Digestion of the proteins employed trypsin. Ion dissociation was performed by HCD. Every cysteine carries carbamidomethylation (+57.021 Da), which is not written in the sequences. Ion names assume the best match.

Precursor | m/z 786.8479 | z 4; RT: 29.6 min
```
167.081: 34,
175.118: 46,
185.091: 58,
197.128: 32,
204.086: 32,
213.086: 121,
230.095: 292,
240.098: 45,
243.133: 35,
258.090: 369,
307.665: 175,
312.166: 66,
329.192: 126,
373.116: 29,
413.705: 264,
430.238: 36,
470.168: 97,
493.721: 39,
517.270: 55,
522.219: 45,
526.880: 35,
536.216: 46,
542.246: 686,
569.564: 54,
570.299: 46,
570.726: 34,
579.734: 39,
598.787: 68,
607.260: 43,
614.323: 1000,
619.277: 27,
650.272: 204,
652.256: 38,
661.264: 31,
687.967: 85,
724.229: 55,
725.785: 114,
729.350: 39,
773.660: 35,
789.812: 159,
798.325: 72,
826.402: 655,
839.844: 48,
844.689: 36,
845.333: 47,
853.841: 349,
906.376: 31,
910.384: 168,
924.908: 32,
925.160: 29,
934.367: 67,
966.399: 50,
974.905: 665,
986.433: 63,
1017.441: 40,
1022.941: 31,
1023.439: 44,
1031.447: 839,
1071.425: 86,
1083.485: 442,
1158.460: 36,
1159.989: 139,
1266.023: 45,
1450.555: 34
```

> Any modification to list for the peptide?
No, none to report.

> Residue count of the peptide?
A total of 26 residues.

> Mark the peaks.
  175.118 y1 +R
  329.192 y3 +PG
  430.238 y4 +T
  517.270 y5 +S
  614.323 y6 +P
  307.665 y6++
  729.350 y7 +D
  826.402 y8 +P
  413.705 y8++
  986.433 y9 +C
  493.721 y9++
  1083.485 y10 +P
  542.246 y10++
  598.787 y11++ +L
  724.229 b5
  934.367 b7 +PL
  1071.425 b8 +H
  536.216 b8++
  1158.460 b9 +S
  579.734 b9++
  661.264 b10++ +Y
  1450.555 b11 +E
  725.785 b11++
  789.812 b12++ +Q
  526.880 b12+++
  853.841 b13++ +Q
  569.564 b13+++
  910.384 b14++ +L
  607.260 b14+++
  974.905 b15++ +E
  650.272 b15+++
  1031.447 b16++ +L
  687.967 b16+++
  1159.989 b18++ +PC
  773.660 b18+++
  1266.023 b20++ +PD
  312.166 y3-NH3
  570.726 b9-H2O++
  652.256 b10-H2O++
  845.333 b13-NH3++
  966.399 b15-NH3++
  1022.941 b16-NH3++
  906.376 a7
  167.081 PS-H2O internal
  185.091 PS internal
  213.086 PD internal
  230.095 PC-CO internal
  243.133 LE internal
  258.090 PC internal
  373.116 CPD internal
  470.168 PCPD internal
  1023.439 b16-NH3++ iso1

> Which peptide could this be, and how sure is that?
CSCCRPLHSYEQQLELPCPDPSTPGR
Confidence: confident
Alternatives: none close

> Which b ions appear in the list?
b5, b7, b8, b9, b10, b11, b12, b13, b14, b15, b16, b18 and b20.